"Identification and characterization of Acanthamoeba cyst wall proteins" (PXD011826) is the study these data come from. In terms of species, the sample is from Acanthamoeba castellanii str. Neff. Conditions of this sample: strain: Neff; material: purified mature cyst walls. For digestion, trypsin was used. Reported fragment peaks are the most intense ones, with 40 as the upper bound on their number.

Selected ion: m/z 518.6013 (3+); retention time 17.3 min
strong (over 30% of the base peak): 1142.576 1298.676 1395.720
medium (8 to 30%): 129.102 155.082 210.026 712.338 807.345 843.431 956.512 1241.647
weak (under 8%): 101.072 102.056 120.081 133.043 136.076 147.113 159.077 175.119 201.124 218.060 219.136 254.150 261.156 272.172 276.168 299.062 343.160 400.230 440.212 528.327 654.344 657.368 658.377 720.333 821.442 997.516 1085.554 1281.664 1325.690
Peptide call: ASPGVGELGEEKQPR
Reliability: firm, 99%
Runners-up: -
Mods: none
Elemental formula: C65H108N20O24
Monoisotopic mass: 1552.7845 Da
Precursor error: -1.6 ppm
Explained intensity: 69%
Bonds covered: 12 of 14
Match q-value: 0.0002
Protein: Universal stress family protein (ACA1_163670, L8GQV4)
Residues: 114-128
Protein's organism: Acanthamoeba castellanii
Neutral mass: 1552.782 Da
Assigned peaks: Imm-Q (101.072), Imm-E (102.056), internal-PG (155.082), b2 (159.077), y1 (175.119), internal-PGV (254.150), y2 (272.172), internal-GVGE (343.160), y3 (400.230), internal-PGVGE (440.212), y4 (528.327), y5 (657.368), y7 (843.431), y8 (956.512), y9 (1085.554), y10 (1142.576), y11 (1241.647), y12 (1298.676), y13 (1395.720)